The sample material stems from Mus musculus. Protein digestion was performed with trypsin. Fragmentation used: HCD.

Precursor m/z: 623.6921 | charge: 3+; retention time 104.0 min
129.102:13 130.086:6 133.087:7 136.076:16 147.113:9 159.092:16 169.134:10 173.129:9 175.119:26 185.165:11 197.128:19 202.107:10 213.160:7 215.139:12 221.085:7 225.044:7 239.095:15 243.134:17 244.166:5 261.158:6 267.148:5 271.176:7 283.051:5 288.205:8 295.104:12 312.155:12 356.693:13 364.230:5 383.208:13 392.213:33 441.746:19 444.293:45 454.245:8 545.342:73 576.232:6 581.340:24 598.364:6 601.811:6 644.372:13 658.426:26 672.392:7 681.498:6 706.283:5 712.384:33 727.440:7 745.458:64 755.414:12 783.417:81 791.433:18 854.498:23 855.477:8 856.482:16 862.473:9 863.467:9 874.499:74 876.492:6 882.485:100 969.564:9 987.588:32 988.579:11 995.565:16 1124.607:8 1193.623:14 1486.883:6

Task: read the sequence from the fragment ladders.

Precursor m/z 623.6921, charge 3+, neutral mass 1868.054 Da.

Starting from water plus a proton (19.018), the y series reads from the C-terminus:
y1 175.119: +156.101 = R
y2 288.205: +113.086 = L/I
y 444.293: +156.088 = perhaps R, or G + V (order unknown)
y 545.342: +101.049 = T
y 658.426: +113.084 = L/I
y 745.458: +87.032 = S
y 874.499: +129.041 = E
y 987.588: +113.089 = L/I
y 1486.883: +499.295 = a gap, not read here
From the last y ion to the intact peptide (MH+): 382.18 = a gap, not read here

From a start of one proton (1.007), the b ions read from the N-terminal end:
b 383.208: +382.201 = a gap, not read here
b 581.340: +198.132 = maybe V + V
b 712.384: +131.044 = M
b 783.417: +71.033 = A
b 882.485: +99.068 = V
b 995.565: +113.080 = L/I
b 1124.607: +129.042 = E

The steps fix <382.201><198.132>MAVLESLT<156.088>LR, where a mass stands for residues that they leave open. I and L are not distinguished.

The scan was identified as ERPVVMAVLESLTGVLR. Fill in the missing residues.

382.201: ERP, 382.196 by calculation
198.132: VV, 198.137 by calculation
156.088: GV, 156.090 by calculation
The whole peptide comes to 1868.055 Da, against 1868.054 measured.

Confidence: 98%
Ion assignments: {"882.485": "b8", "783.417": "b7", "874.499": "y8", "545.342": "y5", "745.458": "y7", "444.293": "y4", "392.213": "b7 2+", "712.384": "b6", "987.588": "y9", "175.119": "y1", "658.426": "y6", "581.340": "b5", "854.498": "a8", "197.128": "internal-PV", "441.746": "b8 2+", "791.433": "b15 2+", "243.134": "internal-LE", "856.482": "y8-H2O", "995.565": "b9", "1193.623": "b11-H2O", "383.208": "b3", "356.693": "b6 2+", "215.139": "internal-LT", "185.165": "internal-VL-CO", "169.134": "internal-PV-CO", "969.564": "y9-H2O", "288.205": "y2", "1124.607": "b10", "213.160": "internal-VL", "271.176": "y2-NH3", "727.440": "y7-H2O", "1486.883": "y14", "364.230": "y7-H2O 2+"}